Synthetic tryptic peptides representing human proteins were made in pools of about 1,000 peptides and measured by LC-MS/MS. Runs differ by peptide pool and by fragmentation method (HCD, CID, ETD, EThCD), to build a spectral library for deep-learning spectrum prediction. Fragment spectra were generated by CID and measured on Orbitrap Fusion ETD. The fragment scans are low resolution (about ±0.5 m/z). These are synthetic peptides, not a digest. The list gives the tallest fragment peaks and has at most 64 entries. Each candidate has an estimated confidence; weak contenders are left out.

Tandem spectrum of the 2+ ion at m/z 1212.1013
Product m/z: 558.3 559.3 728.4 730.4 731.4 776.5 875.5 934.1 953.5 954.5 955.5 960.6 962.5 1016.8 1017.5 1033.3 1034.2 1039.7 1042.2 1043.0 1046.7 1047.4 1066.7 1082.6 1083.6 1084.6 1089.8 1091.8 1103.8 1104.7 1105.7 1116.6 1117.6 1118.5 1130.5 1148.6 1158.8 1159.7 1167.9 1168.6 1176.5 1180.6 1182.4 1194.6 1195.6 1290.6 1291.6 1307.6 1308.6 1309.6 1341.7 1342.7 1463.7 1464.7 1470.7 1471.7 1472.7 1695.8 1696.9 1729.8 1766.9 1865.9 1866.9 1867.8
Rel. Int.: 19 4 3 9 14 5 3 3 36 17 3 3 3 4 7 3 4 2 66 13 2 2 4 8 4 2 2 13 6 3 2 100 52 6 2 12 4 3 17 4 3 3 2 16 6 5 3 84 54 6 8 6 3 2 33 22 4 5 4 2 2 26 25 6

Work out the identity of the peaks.
* 558.3 = y5
* 728.4 = y7 +GL
* 953.5 = y9 +PQ
* 1307.6 = y12 +PQE
* 1463.7 = y14 +GV
* 1042.2 = y19²⁺
* 1091.8 = y20²⁺ +V
* 1176.5 = y22²⁺ +AV
* 1017.5 = b10
* 1116.6 = b11 +V
* 1341.7 = b13 +PQ
* 1470.7 = b14 +E
* 1695.8 = b16 +PQ
* 1865.9 = b18 +GL
* 1290.6 = y12-NH3
* 1167.9 = b22²⁺ or y22-H2O²⁺
* 559.3 = y5+i
* 954.5 = y9+i
* 1117.6 = b11+i
* 1291.6 = y12-NH3+i
* 1308.6 = y12+i
* 1342.7 = b13+i
* 1464.7 = y14+i
* 1471.7 = b14+i
* 1696.9 = b16+i
* 1866.9 = b18+i

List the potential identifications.
AAVVPQEHQGVPQEPQGLPDQQA
Chance of being right: 0.99

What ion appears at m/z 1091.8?
m/z 1091.8 is y20²⁺: the last 20 residues (VPQEHQGVPQEPQGLPDQQA), charge 2+.

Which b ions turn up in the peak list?
b10, b11, b13, b14, b16 and b18.